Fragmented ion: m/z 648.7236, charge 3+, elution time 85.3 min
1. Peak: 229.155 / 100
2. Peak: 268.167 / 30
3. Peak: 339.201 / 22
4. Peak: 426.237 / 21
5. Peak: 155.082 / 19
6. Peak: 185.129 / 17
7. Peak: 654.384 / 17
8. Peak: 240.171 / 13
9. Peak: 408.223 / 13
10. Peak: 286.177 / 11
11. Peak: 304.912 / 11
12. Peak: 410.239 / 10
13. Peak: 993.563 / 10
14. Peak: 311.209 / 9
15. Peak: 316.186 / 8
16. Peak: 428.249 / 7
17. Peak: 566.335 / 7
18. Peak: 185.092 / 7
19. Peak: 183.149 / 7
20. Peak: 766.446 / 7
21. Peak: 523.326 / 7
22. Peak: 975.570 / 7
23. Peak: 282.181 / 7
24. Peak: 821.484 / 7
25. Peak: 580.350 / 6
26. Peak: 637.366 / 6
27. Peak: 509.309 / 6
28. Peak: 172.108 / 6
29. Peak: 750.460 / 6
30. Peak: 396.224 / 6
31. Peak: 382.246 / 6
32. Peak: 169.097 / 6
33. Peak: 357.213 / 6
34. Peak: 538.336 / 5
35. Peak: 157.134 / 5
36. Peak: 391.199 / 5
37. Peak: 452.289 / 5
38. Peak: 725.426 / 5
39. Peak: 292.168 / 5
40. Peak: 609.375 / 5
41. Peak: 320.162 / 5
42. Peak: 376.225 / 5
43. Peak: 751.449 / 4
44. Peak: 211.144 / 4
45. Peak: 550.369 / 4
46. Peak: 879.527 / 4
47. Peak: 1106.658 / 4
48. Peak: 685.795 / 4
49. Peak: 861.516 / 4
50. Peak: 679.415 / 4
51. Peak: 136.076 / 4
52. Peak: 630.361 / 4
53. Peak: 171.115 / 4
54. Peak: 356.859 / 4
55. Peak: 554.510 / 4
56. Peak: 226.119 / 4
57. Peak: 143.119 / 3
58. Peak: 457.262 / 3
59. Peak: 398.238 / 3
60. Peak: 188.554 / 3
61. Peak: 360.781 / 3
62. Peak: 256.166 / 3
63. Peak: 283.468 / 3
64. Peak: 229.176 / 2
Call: IATLAAGPALGGILAPGIASPL [85%]
Modifications: none | Formula: C90H154N22O25 | Monoisotopic mass: 1943.1455 Da | Error: +1.8 ppm
Explained peaks:
* 229.16 = y2+
* 316.19 = y3+
* 654.38 = y7+
* 725.43 = y8+
* 185.13 = b2+
* 286.18 = b3+
* 766.45 = b9+
* 879.53 = b10+
* 993.56 = b12+
* 1106.66 = b13+
* 211.14 = y2-H2O+
* 268.17 = b3-H2O+
* 452.29 = b5-H2O+
* 523.33 = b6-H2O+
* 580.35 = b7-H2O+
* 861.52 = b10-H2O+
* 975.57 = b12-H2O+
* 157.13 = a2+
* 143.12 = internal LG-CO
* 155.08 = internal GP
* 169.10 = internal PA
* 171.12 = internal LG
* 185.09 = internal SP
* 226.12 = internal AGP
* 256.17 = internal LAA
* 282.18 = internal PAL
* 339.20 = internal GPAL
* 357.21 = internal ATLA
* 396.22 = internal PALGG
* 426.24 = internal PGIAS
* 509.31 = internal PALGGI

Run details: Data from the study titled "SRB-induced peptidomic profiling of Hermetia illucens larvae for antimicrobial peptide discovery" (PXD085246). The biological source of the sample is Hermetia illucens. The study looks for antimicrobial peptides that black soldier fly larvae make when challenged with the sulfate-reducing bacterium Desulfovibrio vulgaris. Fifth-instar larvae injected with D. vulgaris were compared with untreated control larvae by peptidomics, and upregulated peptides were screened as antimicrobial candidates. The sample: material: whole larvae; time: fifth-instar larvae, 24 h after challenge; treatment: untreated control; extract: 8 M urea lysate, ultrafiltration filtrate (peptides). Enzyme: none (no digestion step). Mass spectrometer: Q Exactive HF-X. Fragmentation method: HCD.